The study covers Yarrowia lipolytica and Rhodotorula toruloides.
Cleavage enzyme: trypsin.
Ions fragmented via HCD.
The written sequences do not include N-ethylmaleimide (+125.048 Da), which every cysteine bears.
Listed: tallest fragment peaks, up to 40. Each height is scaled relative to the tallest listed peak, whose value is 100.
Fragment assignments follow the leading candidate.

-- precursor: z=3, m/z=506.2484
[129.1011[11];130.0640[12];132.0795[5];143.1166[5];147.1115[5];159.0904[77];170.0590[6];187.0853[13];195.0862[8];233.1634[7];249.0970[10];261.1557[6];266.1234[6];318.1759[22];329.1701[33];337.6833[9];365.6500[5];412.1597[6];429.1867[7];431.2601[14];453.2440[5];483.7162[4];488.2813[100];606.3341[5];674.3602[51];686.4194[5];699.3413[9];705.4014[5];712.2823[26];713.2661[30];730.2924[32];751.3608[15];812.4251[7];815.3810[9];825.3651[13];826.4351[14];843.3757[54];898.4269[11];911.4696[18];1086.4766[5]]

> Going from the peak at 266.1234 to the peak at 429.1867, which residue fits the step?
The gap comes to 163.0633. The residue that fits is tyrosine (Y), residue mass 163.0633.

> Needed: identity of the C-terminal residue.
That is lysine (K).

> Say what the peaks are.
147.1115: y(1) +K, 261.1557: y(2) +N, 318.1759: y(3) +G, 431.2601: y(4) +L, 488.2813: y(5) +G, 674.3602: y(6) +W, 337.6833: y(6)(2+), 266.1234: b(2) +QH, 429.1867: b(3) +Y, 730.2924: b(5) +WD, 365.6500: b(5)(2+), 843.3757: b(6) +L, 1086.4766: b(8) +WG, 129.1011: y(1)-H2O, 329.1701: y(6)-NH3(2+), 249.0970: b(2)-NH3, 412.1597: b(3)-NH3, 712.2823: b(5)-H2O, 713.2661: b(5)-NH3, 825.3651: b(6)-H2O, 815.3810: a(6), 159.0904: imm(W)

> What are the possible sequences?
QHYWDLWGLGNK
Estimated confidence: very high, 99%
Probable co-eluting peptide: GHVNVVVIGHVDSGK, 3+, precursor 506.28. Ions: 195.0862: b(2), 606.3341: b(6), 699.3413: y(7), 705.4014: b(7), 812.4251: y(8)